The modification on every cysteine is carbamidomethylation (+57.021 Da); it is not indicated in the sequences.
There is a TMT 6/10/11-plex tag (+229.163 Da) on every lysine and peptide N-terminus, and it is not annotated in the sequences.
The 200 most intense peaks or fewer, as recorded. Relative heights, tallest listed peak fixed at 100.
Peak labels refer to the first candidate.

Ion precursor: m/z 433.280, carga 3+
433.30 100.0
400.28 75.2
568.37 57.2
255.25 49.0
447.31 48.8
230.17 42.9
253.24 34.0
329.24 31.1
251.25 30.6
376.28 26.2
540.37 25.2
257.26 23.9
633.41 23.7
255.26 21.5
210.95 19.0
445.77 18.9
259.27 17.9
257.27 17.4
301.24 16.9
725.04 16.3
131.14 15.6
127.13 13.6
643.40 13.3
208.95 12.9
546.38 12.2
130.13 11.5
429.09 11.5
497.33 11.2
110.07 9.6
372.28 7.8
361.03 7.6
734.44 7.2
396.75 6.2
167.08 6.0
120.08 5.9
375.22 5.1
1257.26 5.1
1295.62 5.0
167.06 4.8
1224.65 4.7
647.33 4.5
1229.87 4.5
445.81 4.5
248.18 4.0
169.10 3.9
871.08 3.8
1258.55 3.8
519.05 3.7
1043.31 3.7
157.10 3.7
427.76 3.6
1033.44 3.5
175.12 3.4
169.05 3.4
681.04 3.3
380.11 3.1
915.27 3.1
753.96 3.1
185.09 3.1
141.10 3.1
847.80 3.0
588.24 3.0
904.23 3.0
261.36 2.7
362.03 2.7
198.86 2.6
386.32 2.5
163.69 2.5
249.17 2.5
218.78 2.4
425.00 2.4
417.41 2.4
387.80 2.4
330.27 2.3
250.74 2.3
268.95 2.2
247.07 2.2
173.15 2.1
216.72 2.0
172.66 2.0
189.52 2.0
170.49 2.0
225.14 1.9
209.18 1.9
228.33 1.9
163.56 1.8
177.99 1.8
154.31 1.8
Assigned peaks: 400.28 b2 | 568.37 b4 | 447.31 y2 | 230.17 intact tag | 329.24 b1 | 376.28 y1 | 540.37 a4 | 633.41 y4 | 301.24 a1 | 131.14 reporter ion | 127.13 reporter ion | 546.38 y3 | 130.13 reporter ion | 497.33 b3 | 372.28 a2 | 734.44 b6-H2O
Top candidate: VAPAPSVAK [very high, 99%]
PTMs: only the fixed ones
Monoisotopic mass: 1296.8171 Da
Source protein: 60S ribosomal protein L7a (A0A3Q2E8Q3)
Position in protein: 20-28
Protein's organism: Cyprinodon variegatus
Measured neutral mass: 1296.818 Da
Order taken from the database: none

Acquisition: This sample is of Cyprinodon variegatus origin. Experimental condition: run type: fraction series; material: liver; sex: male; TMT mix: 5 ethinyl estradiol 100 ng/L pools and 5 solvent control (DMSO) pools; time: 7 days exposure. The peptides come from proteins digested with trypsin. The instrument used was LTQ Orbitrap Elite.